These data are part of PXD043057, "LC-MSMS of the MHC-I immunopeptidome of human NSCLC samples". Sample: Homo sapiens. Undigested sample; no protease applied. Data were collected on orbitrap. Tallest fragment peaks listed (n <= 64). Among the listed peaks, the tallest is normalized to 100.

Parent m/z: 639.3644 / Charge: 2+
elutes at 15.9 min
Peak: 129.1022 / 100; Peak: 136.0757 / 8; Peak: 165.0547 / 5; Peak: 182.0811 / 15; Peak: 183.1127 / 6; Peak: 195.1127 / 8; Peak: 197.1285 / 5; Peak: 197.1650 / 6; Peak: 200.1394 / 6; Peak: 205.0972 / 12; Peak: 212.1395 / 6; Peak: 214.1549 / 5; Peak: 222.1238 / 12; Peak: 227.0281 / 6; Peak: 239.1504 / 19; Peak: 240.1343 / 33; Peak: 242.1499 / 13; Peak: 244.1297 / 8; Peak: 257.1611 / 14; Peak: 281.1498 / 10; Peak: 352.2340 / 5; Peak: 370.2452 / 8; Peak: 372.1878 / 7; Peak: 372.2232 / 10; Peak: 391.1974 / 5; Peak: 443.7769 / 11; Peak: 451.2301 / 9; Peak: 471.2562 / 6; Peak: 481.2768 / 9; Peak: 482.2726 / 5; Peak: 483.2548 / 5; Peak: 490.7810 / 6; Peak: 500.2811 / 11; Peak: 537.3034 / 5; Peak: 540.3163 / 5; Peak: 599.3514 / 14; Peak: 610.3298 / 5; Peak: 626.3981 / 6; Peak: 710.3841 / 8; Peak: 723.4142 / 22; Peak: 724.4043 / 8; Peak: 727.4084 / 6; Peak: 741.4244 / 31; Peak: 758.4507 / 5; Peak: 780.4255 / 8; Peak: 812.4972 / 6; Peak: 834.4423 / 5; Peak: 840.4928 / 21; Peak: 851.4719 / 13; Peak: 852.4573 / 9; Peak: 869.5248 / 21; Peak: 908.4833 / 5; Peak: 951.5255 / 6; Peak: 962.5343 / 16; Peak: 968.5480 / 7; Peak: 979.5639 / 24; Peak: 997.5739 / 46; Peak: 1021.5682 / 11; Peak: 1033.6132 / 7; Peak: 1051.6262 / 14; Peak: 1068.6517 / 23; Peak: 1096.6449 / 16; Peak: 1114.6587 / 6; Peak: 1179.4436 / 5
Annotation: 182.0811 y1 +Y, 281.1498 y2 +V, 537.3034 y4 +KQ, 780.4255 y6 +KD, 908.4833 y7 +Q, 1021.5682 y8 +L, 257.1611 b2 +KQ, 370.2452 b3 +L, 626.3981 b5 +QK, 741.4244 b6 +D, 869.5248 b7 +K, 997.5739 b8 +Q, 1096.6449 b9 +V, 391.1974 y3-H2O, 239.1504 b2-H2O, 240.1343 b2-NH3, 352.2340 b3-H2O, 481.2768 b4-NH3, 723.4142 b6-H2O, 724.4043 b6-NH3, 979.5639 b8-H2O, 490.7810 b8-NH3++, 540.3163 b9-NH3++, 1068.6517 a9, 214.1549 int. QL-CO, 242.1499 int. QL, 244.1297 int. KD, 372.1878 int. QKD, 372.2232 int. KDK, 471.2562 int. DKQV, 500.2811 int. QKDK, 136.0757 imm Y
Hits:
  KQLQKDKQVY - 99%
Chemical formula: C57H96N16O17; Precursor mass error: +0.2 ppm; Explained intensity: 54%; Protein's organism: Homo sapiens; Precursor neutral mass: 1276.714 Da